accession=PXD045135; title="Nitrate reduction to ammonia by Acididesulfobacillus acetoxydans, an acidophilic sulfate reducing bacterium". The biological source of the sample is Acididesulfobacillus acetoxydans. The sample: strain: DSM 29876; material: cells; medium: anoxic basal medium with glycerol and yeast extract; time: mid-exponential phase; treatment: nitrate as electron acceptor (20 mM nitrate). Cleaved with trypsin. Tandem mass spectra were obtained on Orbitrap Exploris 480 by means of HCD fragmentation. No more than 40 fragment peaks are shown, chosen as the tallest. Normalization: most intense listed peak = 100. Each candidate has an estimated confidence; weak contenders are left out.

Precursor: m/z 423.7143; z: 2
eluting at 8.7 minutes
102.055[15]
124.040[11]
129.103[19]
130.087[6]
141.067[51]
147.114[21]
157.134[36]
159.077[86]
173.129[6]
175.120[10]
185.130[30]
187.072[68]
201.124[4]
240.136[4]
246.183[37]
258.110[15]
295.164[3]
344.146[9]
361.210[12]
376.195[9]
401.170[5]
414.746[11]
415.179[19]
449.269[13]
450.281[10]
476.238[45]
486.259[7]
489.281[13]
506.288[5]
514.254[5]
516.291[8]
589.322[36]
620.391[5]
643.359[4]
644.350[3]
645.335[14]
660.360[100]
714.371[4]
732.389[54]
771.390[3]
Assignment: GEAIDDVK (confidence 0.99)
Modifications: none
Molecular formula: C35H59N9O15
Theoretical neutral mass: 845.4131 Da
Precursor error: +1.2 ppm
Matched intensity: 66%
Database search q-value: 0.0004
Protein: CO-methylating acetyl-CoA synthase (DEACI_1304, A0A8S0WGF2)
Residues: 551-558
Species: Acididesulfobacillus acetoxydans
Measured neutral mass: 845.414 Da
Order not shown by the fragments: G1-E2
Identified fragments:
imm(E)	102.055
y1-H2O	129.103
y1-NH3	130.087
y1	147.114
int(AI-CO)	157.134
a2	159.077
int(AI)	185.130
b2	187.072
y2	246.183
b3	258.110
y5^2	295.164
int(IDD)	344.146
y3	361.210
y4	476.238
y5	589.322
y6	660.360
y7-H2O	771.390